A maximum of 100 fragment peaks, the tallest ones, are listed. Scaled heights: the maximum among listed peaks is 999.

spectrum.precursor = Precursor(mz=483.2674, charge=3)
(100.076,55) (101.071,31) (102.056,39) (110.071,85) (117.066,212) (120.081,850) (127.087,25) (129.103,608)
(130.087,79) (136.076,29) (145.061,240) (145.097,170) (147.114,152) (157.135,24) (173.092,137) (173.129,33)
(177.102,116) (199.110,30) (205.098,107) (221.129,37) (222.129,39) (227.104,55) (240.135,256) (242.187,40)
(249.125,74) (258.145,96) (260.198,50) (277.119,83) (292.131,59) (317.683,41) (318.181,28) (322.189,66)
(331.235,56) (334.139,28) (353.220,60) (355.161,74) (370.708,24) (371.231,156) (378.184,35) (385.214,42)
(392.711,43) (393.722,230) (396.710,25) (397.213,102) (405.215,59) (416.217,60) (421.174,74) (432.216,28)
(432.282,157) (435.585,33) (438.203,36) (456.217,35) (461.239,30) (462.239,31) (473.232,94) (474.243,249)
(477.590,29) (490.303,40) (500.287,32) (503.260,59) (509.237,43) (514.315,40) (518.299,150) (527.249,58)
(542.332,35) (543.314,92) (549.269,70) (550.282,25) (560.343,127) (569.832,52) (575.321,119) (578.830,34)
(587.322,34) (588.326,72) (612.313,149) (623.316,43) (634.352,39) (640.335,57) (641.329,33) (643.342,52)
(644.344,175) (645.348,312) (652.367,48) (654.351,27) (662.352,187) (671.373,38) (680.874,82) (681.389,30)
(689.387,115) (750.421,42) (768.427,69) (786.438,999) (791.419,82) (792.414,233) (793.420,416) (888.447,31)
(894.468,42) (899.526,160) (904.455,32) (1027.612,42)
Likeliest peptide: SGFEKIPEQTALK [0.99]
Modifications: none | Mass error: +5.9 ppm | Explained intensity: 69% | Backbone bonds with an ion: 12 of 12 | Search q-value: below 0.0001 | From protein: Methyl-accepting chemotaxis protein (MMP0413, Q6M058) | Organism: Methanococcus maripaludis
Interpreted peaks: {"786.438": "y7", "120.081": "imm F", "129.103": "y1-H2O", "240.135": "int(EK-H2O)", "145.061": "b2", "393.722": "y7++", "117.066": "a2", "662.352": "b6", "644.344": "b6-H2O", "145.097": "int(TA-CO)", "899.526": "y8", "432.282": "y4", "371.231": "int(EKI)", "147.114": "y1", "518.299": "int(FEKI)", "173.092": "int(TA)", "560.343": "y5", "177.102": "int(GF-CO)", "689.387": "y6", "205.098": "int(GF)", "258.145": "int(EK)", "543.314": "y5-NH3", "277.119": "int(FE)", "680.874": "y12++", "130.087": "y1-NH3", "249.125": "int(FE-CO)", "355.161": "int(PEQ)", "421.174": "b4", "549.269": "b5", "768.427": "y7-H2O", "353.220": "int(EKI-H2O)", "292.131": "b3", "405.215": "int(FEK)", "527.249": "int(PEQTA)", "640.335": "int(PEQTAL)", "331.235": "y3", "227.104": "int(PE)", "569.832": "y10-H2O++", "260.198": "y2", "652.367": "y11++", "385.214": "y7-NH3++", "1027.612": "y9", "242.187": "y2-H2O", "514.315": "y9++", "102.056": "imm E", "671.373": "y6-H2O", "542.332": "y5-H2O", "578.830": "y10++", "462.239": "int(GFEK)", "888.447": "b8", "101.071": "imm Q", "199.110": "int(PE-CO)", "477.590": "parent-NH3+++", "334.139": "int(GFE)", "550.282": "b10-H2O++"}

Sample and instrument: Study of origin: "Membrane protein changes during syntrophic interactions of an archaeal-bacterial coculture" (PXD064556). The study's record names Nitratidesulfovibrio vulgaris str. Hildenborough and Methanococcus maripaludis S2. The sample: treatment: monoculture; material: whole cells; medium: CCMA medium, anaerobic, 37 °C; time: stationary phase. Peptides were produced with trypsin as the protease. Instrument: Orbitrap Exploris 480 (fragmentation by HCD).